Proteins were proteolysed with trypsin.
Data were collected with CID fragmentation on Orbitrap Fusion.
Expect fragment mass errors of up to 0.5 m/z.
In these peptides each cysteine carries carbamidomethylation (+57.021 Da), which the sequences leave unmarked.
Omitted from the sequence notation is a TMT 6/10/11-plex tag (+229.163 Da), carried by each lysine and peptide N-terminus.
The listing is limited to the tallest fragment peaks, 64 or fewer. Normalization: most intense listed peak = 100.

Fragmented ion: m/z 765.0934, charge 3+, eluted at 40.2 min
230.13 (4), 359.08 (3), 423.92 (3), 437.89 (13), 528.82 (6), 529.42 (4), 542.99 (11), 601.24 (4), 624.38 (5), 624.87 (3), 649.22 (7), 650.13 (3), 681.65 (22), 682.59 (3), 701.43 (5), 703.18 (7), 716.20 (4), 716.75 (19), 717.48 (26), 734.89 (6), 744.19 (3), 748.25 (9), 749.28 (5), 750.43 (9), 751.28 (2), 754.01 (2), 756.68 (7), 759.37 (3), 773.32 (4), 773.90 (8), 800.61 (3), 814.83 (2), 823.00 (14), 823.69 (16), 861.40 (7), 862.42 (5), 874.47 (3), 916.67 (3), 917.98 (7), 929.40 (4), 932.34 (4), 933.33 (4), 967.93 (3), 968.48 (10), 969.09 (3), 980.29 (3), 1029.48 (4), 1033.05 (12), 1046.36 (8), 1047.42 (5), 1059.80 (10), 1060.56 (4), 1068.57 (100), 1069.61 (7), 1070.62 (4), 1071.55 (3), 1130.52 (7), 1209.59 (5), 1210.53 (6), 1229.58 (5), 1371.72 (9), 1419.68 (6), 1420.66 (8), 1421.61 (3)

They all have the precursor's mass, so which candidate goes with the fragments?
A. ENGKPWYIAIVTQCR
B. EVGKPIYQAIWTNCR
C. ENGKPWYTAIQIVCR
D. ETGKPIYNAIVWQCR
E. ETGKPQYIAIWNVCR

Which one? D, ETGKPIYNAIVWQCR. Counting the matched b and y ions gives 6 for A, 5 for B, 6 for C, 20 for D and 9 for E.

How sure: 99%
Annotated peaks:
- 681.65: b8++
- 716.75: b9++
- 823.00: b11++
- 437.89: b4++
- 542.99: b6++
- 1059.80: b14++
- 968.48: y14++
- 748.25: y5
- 1046.36: y8
- 861.40: y6
- 649.22: y4
- 1419.68: y11
- 1209.59: y9
- 624.38: b7++
- 749.28: y5 13C
- 1047.42: y8 13C
- 862.42: y6 13C
- 773.32: b10++
- 932.34: y7
- 650.13: y4 13C
- 359.08: b1
- 874.47: b4